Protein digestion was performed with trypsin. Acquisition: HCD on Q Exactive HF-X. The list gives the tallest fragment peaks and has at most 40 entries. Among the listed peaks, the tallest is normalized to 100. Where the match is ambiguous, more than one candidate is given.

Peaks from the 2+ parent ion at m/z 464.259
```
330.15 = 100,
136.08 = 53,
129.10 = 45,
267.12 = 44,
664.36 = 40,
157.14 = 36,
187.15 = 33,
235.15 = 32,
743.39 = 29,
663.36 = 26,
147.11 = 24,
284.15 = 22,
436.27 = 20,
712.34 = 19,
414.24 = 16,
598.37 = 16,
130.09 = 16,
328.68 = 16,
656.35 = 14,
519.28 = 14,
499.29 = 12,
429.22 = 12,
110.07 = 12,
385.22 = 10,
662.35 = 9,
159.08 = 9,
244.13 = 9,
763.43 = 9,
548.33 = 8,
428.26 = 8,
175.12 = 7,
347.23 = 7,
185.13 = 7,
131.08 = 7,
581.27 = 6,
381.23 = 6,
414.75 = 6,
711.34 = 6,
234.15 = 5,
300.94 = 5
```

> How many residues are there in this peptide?
Length: 9 residues.

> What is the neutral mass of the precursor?
926.503 Da, calculated as (m/z − 1.00728) × 2.

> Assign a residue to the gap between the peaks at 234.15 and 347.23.
A difference of 113.08 is observed; it matches leucine or isoleucine (L/I), residue mass 113.08.

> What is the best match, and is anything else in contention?
SALHGDLSK
Match probability: 90%

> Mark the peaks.
imm. H at 110.07; y1-H2O+ at 129.10; y1-NH3+ at 130.09; a2+ at 131.08; y1+ at 147.11; b2+ at 159.08; y2+ at 234.15; y6++ at 328.68; y3+ at 347.23; y7++ at 385.22; y5+ at 519.28; b6+ at 581.27; y6+ at 656.35

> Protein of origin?
ATP-dependent helicase (BTBSAS_10292, A0A1D2L254, Brochothrix thermosphacta), residues 262 to 270.

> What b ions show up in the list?
b2 and b6.

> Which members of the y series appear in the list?
y1, y2, y3, y5, y6 and y7.

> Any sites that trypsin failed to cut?
There are none.